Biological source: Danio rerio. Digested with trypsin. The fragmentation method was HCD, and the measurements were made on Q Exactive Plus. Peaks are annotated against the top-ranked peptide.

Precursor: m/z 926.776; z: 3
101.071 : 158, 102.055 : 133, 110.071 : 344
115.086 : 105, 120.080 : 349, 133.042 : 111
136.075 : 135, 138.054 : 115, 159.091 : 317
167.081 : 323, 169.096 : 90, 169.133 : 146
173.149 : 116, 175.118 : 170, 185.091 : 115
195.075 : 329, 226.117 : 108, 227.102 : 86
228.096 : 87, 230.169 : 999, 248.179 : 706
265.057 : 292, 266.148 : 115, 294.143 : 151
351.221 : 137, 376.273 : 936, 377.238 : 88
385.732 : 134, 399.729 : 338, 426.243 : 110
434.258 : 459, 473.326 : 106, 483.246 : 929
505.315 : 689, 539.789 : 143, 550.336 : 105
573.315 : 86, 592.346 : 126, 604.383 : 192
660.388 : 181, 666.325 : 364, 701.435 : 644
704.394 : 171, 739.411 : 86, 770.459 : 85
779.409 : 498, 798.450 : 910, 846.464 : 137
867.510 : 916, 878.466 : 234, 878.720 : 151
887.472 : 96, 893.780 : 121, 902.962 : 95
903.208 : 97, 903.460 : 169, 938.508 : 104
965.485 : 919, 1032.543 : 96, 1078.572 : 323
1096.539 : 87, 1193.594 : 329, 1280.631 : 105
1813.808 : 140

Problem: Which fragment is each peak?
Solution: 376.273 y1 +K[TMT6plex] | 505.315 y2 +E | 604.383 y3 +V | 701.435 y4 +P | 351.221 y4++ | 483.246 y6++ +PS[Phospho] | 666.325 b4 | 779.409 b5 +L | 965.485 b6 +W | 1078.572 b7 +I | 1193.594 b8 +D | 1280.631 b9 +S | 1813.808 b14 | 770.459 y5-H3PO4 | 385.732 y5-H3PO4++ | 867.510 y6-H3PO4 | 434.258 y6-H3PO4++ | 226.117 int. QP | 265.057 int. PS[Phospho] | 101.071 imm Q | 102.055 imm E | 133.042 imm C(cam) | 136.075 imm Y | 159.091 imm W | 230.169 cleaved tag

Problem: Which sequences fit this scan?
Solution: [TMT6plex]-YGTDLWIDSSSC[Carbamidomethyl]AQPS[Phospho]PVEK[TMT6plex]
Confidence: 99%

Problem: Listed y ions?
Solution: y1, y2, y3, y4 and y6.